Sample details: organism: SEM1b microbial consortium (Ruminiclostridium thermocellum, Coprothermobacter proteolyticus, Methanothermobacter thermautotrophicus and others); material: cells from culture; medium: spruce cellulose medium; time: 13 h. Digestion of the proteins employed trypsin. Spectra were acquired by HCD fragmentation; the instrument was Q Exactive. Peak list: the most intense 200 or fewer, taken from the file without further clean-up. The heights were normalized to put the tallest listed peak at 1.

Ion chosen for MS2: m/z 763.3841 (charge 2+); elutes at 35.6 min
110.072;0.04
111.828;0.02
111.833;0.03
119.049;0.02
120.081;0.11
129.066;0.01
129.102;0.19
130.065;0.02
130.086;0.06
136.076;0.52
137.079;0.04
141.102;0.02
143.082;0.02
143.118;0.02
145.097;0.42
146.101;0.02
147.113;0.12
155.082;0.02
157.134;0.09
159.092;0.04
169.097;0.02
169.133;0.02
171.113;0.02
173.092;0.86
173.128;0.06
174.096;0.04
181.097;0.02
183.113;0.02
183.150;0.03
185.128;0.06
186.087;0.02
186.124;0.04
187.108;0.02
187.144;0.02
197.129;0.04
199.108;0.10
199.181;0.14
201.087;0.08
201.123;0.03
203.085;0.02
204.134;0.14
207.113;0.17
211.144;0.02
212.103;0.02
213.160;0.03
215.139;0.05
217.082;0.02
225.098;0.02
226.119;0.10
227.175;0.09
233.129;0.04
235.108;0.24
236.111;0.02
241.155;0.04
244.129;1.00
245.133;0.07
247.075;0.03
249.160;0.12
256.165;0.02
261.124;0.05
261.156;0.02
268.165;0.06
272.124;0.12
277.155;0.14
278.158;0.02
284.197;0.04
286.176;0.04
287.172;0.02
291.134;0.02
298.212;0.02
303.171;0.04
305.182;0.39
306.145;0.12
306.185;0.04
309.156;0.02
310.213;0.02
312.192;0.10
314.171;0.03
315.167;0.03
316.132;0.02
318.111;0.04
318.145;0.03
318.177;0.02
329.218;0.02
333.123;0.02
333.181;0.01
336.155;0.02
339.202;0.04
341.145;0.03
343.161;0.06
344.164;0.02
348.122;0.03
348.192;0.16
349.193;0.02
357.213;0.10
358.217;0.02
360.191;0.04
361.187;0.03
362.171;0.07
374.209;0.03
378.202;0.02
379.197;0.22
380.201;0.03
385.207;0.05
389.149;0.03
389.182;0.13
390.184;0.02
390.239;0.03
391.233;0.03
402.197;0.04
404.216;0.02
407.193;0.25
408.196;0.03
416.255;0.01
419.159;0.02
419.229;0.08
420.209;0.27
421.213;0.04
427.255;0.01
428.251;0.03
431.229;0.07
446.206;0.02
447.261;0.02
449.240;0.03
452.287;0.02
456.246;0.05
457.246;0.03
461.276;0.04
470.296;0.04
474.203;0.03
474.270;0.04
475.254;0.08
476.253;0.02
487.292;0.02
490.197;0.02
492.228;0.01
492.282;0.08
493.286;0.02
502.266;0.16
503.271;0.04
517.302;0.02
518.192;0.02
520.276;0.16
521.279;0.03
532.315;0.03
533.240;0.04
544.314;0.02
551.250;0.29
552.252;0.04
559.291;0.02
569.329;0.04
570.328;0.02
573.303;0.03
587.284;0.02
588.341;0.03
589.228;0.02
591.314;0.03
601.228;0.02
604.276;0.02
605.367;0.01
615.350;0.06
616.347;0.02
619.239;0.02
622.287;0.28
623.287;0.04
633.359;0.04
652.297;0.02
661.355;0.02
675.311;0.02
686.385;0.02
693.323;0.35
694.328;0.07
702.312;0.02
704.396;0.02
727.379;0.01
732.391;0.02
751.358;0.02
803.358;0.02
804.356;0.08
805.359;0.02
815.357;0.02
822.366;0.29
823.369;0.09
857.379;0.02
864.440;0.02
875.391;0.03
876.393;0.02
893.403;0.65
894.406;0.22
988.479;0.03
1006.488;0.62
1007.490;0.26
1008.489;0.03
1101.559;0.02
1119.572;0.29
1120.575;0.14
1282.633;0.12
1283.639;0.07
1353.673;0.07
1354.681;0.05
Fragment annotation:
129.10 → y1-H2O
130.09 → y1-NH3
136.08 → immonium Y
137.08 → immonium Y iso1
143.08 → AA internal
145.10 → a2
146.10 → a2 iso1
147.11 → y1
155.08 → b2-H2O
157.13 → LA-CO internal
173.09 → b2
174.10 → b2 iso1
185.13 → LA internal
186.12 → y2-H2O
187.11 → y2-NH3
199.18 → LL-CO internal
201.09 → AE internal
203.09 → AM internal
204.13 → y2
207.11 → AY-CO internal
217.08 → DT internal
226.12 → b3-H2O
227.18 → LL internal
235.11 → AY internal
236.11 → AY internal iso1
244.13 → b3
245.13 → b3 iso1
247.08 → MD internal
249.16 → YL-CO internal
272.12 → AEA internal
277.16 → YL internal
278.16 → YL internal iso1
287.17 → y3-H2O
298.21 → LLA internal
305.18 → y3
306.15 → AAY internal
306.19 → y3 iso1
314.17 → LAE internal
318.11 → AMD internal
343.16 → AEAA internal
344.16 → AEAA internal iso1
348.12 → MDT internal
348.19 → AYL internal
349.19 → AYL internal iso1
379.20 → a4
380.20 → a4 iso1
385.21 → LAEA internal
389.15 → AAMD internal
389.18 → b4-H2O
390.18 → b4-H2O iso1
390.24 → YLL internal
402.20 → y4-H2O
407.19 → b4
408.20 → b4 iso1
419.16 → AMDT internal
419.23 → AAYL internal
420.21 → y4
421.21 → y4 iso1
427.26 → LLAE internal
461.28 → AYLL internal
492.28 → a5
493.29 → a5 iso1
502.27 → b5-H2O
503.27 → b5-H2O iso1
520.28 → b5
521.28 → b5 iso1
533.24 → y5-H2O
551.25 → y5
552.25 → y5 iso1
604.28 → y6-H2O
605.37 → a6
615.35 → b6-H2O
622.29 → y6
623.29 → y6 iso1
633.36 → b6
675.31 → y7-H2O
686.39 → b7-H2O
693.32 → y7
694.33 → y7 iso1
704.40 → b7
804.36 → y8-H2O
805.36 → y8-H2O iso1
822.37 → y8
823.37 → y8 iso1
875.39 → y9-H2O
876.39 → y9-H2O iso1
893.40 → y9
894.41 → y9 iso1
988.48 → y10-H2O
1006.49 → y10
1007.49 → y10 iso1
1008.49 → y10 iso2
1101.56 → y11-H2O
1119.57 → y11
1120.58 → y11 iso1
1282.63 → y12
1283.64 → y12 iso1
1353.67 → y13
1354.68 → y13 iso1
Call: TAAYLLAEAAMDTGK - 0.99
Calculated mass: 1524.7494 Da
Explained intensity: 80%
From protein: Pyruvate/ketoisovalerate oxidoreductases common subunit gamma (COPRO5265_1199, B5Y9R0)